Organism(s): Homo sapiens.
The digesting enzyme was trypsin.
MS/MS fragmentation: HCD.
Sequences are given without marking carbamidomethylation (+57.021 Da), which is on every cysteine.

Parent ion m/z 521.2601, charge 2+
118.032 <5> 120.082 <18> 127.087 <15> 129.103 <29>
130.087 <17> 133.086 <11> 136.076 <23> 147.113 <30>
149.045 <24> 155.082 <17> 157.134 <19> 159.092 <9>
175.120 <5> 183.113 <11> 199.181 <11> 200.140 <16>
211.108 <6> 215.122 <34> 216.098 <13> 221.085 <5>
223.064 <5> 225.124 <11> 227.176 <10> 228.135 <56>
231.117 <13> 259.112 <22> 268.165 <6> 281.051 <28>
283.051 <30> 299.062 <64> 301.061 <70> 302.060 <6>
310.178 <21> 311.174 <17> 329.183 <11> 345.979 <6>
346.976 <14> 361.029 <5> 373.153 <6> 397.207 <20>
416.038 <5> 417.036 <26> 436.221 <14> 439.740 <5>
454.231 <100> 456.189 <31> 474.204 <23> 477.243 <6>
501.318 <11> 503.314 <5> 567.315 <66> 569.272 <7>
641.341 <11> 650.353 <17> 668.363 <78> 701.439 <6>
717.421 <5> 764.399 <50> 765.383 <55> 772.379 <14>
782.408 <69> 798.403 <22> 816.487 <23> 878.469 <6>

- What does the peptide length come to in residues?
  9 residues long.

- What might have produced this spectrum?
  CVNTLGSYK (confidence 90%)

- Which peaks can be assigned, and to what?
  y1-H2O	129.103
y1-NH3	130.087
immonium Y	136.076
y1	147.113
NT internal	216.098
y2	310.178
NTL-H2O internal	311.174
NTL internal	329.183
y3	397.207
y4-H2O	436.221
y4	454.231
y5	567.315
y6-H2O	650.353
y6	668.363
y7-H2O	764.399
y7-NH3	765.383
y7	782.408

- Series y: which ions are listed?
  y1, y2, y3, y4, y5, y6 and y7.

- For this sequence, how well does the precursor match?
  Error +9.2 ppm vs. calculated m/z 521.2553.

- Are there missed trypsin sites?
  No.

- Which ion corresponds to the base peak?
  That's y4 at m/z 454.231, in other words the last 4 residues (GSYK), charge 1+.